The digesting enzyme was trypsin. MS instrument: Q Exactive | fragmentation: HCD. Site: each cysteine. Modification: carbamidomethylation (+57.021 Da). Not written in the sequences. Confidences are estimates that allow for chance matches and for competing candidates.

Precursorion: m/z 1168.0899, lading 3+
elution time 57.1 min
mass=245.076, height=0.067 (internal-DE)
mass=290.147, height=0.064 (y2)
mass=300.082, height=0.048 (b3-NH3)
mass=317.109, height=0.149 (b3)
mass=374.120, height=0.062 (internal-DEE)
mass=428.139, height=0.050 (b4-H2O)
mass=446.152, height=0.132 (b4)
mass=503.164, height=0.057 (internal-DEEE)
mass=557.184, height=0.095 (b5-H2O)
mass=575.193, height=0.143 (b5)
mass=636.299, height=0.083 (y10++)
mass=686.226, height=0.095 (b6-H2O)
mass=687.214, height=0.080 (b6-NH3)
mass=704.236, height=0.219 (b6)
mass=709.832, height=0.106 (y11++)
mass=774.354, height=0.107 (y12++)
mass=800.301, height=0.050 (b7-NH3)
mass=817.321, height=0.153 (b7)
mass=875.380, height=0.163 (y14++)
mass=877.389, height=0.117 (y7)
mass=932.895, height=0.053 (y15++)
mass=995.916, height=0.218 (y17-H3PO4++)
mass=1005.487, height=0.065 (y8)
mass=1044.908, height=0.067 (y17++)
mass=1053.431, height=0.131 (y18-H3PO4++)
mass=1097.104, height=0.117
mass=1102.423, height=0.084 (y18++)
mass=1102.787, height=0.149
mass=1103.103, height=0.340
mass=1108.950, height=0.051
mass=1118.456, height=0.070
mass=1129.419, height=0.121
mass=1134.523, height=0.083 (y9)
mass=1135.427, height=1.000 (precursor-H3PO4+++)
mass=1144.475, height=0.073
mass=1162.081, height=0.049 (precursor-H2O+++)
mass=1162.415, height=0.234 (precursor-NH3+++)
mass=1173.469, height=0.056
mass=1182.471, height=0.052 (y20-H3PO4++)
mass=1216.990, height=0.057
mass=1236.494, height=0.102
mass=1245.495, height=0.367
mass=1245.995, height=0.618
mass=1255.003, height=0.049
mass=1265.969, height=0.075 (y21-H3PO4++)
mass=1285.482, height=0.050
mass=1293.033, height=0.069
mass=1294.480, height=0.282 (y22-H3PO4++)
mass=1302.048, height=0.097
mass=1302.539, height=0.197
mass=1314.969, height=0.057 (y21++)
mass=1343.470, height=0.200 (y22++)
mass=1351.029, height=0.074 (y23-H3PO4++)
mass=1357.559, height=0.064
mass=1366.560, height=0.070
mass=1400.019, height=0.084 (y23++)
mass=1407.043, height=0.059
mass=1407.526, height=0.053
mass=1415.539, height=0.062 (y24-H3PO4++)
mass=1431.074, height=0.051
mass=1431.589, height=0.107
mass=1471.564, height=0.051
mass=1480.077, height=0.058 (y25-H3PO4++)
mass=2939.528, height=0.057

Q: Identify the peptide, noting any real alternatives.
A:
  SNDEEEIGS(ph)EEDGS(ph)DSDEFHEKSEEEIDR 99%

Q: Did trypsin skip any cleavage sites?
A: Uncut after K22; total 1.

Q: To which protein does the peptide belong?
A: WD repeat-containing protein PCN (PCN, Q8RXU6), residues 138 to 166; the same sequence is also encoded elsewhere (other genes: 1).

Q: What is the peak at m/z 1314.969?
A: m/z 1314.969 is y21++: the last 21 residues (SEEDGSDSDEFHEKSEEEIDR), charge 2+.